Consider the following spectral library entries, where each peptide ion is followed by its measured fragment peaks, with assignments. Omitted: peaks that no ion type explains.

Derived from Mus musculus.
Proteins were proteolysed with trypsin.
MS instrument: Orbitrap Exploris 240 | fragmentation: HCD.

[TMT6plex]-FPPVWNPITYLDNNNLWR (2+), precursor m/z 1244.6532
(159.091 | 120) <Imm-W>
(169.133 | 53) <internal PV-CO>
(175.118 | 128) <y1>
(197.128 | 53) <internal PV>
(230.170 | 999) <tag ion>
(294.181 | 182) <internal PPV>
(349.243 | 569) <a1>
(377.238 | 824) <b1>
(383.207 | 52) <internal PVW>
(474.291 | 145) <b2>
(480.260 | 140) <internal PPVW>
(594.302 | 233) <internal PPVWN>
(642.416 | 89) <a4>
(670.411 | 133) <b4>
(799.384 | 58) <y6-NH3>
(816.409 | 479) <y6>
(931.435 | 85) <y7>
(970.530 | 110) <b6>
(1044.521 | 72) <y8>
(1056.535 | 107) <y17(2+)>
(1057.034 | 196) <y17(2+) iso1>
(1207.587 | 83) <y9>
(1208.585 | 110) <y9 iso1>
(1308.631 | 105) <y10>
(1309.634 | 144) <y10 iso1>
(1518.766 | 445) <y12>
(1615.794 | 61) <y13-NH3>
(1632.813 | 115) <y13>
(1633.812 | 131) <y13 iso1>
(1818.891 | 64) <y14>
(1819.888 | 106) <y14 iso1>
(2112.069 | 62) <y17>
Certainty: 0.99

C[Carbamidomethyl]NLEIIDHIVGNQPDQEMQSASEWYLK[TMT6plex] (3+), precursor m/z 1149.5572
(110.071 | 152) <Imm-H>
(133.043 | 103) <a1>
(159.091 | 118) <Imm-W>
(213.087 | 147) <internal PD>
(230.113 | 122) <internal QE-CO>
(230.170 | 297) <tag ion>
(258.108 | 102) <internal QE>
(275.081 | 467) <b2>
(341.145 | 393) <internal QPD>
(366.177 | 188) <internal IDH>
(371.138 | 119) <b3-NH3>
(376.275 | 999) <y1>
(388.164 | 302) <b3>
(470.188 | 371) <internal PDQE>
(479.261 | 128) <internal IIDH>
(489.359 | 907) <y2>
(500.179 | 103) <b4-NH3>
(517.207 | 337) <b4>
(601.227 | 123) <internal PDQEM>
(630.291 | 169) <b5>
(652.422 | 990) <y3>
(729.286 | 98) <internal PDQEMQ>
(838.501 | 820) <y4>
(858.402 | 99) <b7>
(967.464 | 184) <a8>
(967.544 | 327) <y5>
(995.460 | 483) <b8>
(1054.576 | 657) <y6>
(1080.549 | 121) <a9>
(1108.543 | 366) <b9>
(1125.613 | 354) <y7>
(1207.613 | 377) <b10>
(1212.646 | 511) <y8>
(1323.681 | 111) <y9-NH3>
(1340.703 | 209) <y9>
(1378.678 | 180) <b12>
(1471.745 | 148) <y10>
(1506.736 | 279) <b13>
Certainty: 0.99